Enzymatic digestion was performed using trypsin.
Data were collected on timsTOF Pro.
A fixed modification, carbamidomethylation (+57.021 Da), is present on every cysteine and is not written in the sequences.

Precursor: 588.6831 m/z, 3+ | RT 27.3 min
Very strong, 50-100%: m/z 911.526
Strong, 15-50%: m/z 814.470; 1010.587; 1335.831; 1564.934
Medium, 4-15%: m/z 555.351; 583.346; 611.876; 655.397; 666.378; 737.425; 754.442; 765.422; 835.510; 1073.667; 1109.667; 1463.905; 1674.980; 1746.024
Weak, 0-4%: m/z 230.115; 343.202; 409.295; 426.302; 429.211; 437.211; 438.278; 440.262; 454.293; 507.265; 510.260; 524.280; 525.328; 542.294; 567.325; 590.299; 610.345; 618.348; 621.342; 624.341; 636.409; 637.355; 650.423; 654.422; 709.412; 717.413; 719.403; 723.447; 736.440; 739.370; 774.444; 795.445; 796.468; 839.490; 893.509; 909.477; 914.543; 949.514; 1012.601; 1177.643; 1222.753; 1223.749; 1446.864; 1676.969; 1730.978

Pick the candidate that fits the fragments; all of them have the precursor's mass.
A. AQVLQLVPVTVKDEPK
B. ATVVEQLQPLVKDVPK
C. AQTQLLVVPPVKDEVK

Candidate C: AQTQLLVVPPVKDEVK. Matched b and y ions: 1 for A, 1 for B and 14 for C.

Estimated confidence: 0.99
Annotation: 618.348: y5, 717.413: y6, 814.470: y7, 911.526: y8, 1010.587: y9, 1109.667: y10, 1222.753: y11, 611.876: y11++, 1335.831: y12, 1463.905: y13, 1564.934: y14, 429.211: b4, 542.294: b5, 754.442: b7, 796.468: y7-H2O, 893.509: y8-H2O, 1446.864: y13-NH3, 723.447: y13-H2O++, 1674.980: y15-H2O, 524.280: b5-H2O, 736.440: b7-H2O, 737.425: b7-NH3, 835.510: b8-H2O, 230.115: internal QT, 1223.749: y11 iso1